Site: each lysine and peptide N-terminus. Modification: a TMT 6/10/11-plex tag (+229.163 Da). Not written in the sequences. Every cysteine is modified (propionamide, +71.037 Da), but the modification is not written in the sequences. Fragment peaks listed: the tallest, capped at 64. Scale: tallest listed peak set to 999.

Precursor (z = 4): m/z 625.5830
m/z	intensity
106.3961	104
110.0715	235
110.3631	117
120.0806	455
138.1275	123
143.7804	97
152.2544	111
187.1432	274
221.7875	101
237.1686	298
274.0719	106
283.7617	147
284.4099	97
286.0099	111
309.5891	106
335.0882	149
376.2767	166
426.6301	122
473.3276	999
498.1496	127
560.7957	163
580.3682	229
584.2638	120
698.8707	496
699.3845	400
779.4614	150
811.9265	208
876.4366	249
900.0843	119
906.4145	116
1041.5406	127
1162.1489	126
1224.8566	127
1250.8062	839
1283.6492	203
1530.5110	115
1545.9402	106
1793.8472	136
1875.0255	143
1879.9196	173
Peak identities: 376.2767 [y1+], 473.3276 [y2+], 237.1686 [y2++], 560.7957 [b7++], 1283.6492 [b8+], 698.8707 [b9++], 876.4366 [b12++], 1879.9196 [b13+], 110.0715 [immonium H], 120.0806 [immonium F]
Peptide call: VLGFCHYYLPEEQFPK - 99%
Error: -1.8 ppm; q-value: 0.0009; From protein: Sodium/potassium-transporting ATPase subunit alpha-3 (Atp1a3, Q6PIC6); Location: 542-557; Species: Mus musculus

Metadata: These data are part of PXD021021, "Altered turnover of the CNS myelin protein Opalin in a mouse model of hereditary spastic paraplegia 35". Species of origin: Mus musculus. Sample conditions: material: brain myelin; mixed conditions: wild type and FA2H knockout at 6, 13 and 17 months. enzyme=trypsin. Mass spectrometer: LTQ Orbitrap Velos. These are deconvoluted peaks, so an ion of higher charge, the precursor included, can appear at its 1+ m/z.